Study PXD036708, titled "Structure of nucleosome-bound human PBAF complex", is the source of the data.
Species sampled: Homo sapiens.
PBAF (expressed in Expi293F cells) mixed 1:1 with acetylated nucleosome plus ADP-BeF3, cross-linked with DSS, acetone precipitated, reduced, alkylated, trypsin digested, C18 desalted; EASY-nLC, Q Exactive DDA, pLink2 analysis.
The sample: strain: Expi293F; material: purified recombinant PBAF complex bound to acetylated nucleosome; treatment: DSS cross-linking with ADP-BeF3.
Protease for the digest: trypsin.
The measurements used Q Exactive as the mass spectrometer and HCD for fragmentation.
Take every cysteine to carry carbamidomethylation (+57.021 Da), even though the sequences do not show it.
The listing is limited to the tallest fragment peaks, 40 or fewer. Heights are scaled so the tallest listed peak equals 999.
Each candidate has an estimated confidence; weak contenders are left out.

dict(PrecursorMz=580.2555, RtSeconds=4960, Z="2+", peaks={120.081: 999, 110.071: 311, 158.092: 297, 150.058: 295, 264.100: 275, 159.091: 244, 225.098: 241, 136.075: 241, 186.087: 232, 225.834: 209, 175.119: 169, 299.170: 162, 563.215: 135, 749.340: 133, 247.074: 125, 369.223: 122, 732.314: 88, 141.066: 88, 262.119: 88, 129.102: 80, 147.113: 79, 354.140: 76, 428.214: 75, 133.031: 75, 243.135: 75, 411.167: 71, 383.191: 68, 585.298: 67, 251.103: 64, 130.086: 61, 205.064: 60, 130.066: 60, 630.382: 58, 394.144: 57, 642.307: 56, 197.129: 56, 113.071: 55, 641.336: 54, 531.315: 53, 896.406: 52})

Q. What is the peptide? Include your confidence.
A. NALESYAFNM
Probability correct: 99%
Other contenders: none in contention

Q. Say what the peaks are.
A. 150.058 y1 | 264.100 y2 | 411.167 y3 | 732.314 y6 | 186.087 b2 | 299.170 b3 | 428.214 b4 | 749.340 b7 | 896.406 b8 | 247.074 y2-NH3 | 394.144 y3-NH3 | 158.092 a2 | 243.135 internal LE | 251.103 internal SY | 262.119 internal FN | 120.081 imm(F) | 136.075 imm(Y)

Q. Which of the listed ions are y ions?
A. y1, y2, y3 and y6.

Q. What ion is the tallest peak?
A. m/z 120.081 is due to imm(F), that is, the immonium ion of phenylalanine.

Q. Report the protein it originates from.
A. Heat shock 70 kDa protein 1-like (HSPA1L, P34931), residues 542 to 551 (not unique: other genes encoding it, 1).